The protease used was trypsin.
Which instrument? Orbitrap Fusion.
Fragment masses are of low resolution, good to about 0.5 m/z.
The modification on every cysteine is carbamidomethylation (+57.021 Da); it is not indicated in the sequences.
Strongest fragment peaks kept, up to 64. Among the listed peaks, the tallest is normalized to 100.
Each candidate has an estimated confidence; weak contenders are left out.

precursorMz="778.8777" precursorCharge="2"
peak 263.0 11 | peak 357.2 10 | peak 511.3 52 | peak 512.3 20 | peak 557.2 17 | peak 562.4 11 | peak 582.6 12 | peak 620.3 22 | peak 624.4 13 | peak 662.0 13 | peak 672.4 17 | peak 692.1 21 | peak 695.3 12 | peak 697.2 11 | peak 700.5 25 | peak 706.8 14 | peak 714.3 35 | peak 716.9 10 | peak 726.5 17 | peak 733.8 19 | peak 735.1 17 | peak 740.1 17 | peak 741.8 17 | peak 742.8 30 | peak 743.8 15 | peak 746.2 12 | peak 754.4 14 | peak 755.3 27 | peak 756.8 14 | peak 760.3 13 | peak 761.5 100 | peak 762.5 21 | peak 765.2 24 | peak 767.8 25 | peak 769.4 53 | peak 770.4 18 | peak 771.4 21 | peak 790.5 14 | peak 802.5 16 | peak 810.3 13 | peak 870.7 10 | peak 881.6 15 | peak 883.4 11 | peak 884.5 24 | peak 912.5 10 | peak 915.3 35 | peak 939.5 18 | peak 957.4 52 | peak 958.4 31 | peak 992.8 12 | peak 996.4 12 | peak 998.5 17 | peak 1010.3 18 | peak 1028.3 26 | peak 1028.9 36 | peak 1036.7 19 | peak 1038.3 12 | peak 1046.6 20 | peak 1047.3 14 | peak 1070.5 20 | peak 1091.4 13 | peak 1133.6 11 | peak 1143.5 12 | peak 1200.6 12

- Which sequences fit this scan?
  {"EIDEIFDAISYNK": "99%"}

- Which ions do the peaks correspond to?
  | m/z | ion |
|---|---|
| 511.3 | y4 |
| 957.4 | y8 |
| 714.3 | y12(2+) |
| 915.3 | b8-18 |
| 958.4 | y8 13C |
| 1070.5 | y9 |
| 512.3 | y4 13C |
| 1046.6 | b9 |
| 939.5 | y8-18 |
| 810.3 | y7 |
| 624.4 | y5 |
| 695.3 | y6 |
| 1133.6 | b10 |

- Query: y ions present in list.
  y4, y5, y6, y7, y8, y9 and y12.

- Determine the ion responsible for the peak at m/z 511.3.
  The peak at m/z 511.3 is y4: the last 4 residues (SYNK), charge 1+.

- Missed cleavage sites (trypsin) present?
  Zero missed sites.

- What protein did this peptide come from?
  Aminopeptidase (KP509_09G084800, A0A8T2U8N0), residues 415 to 427.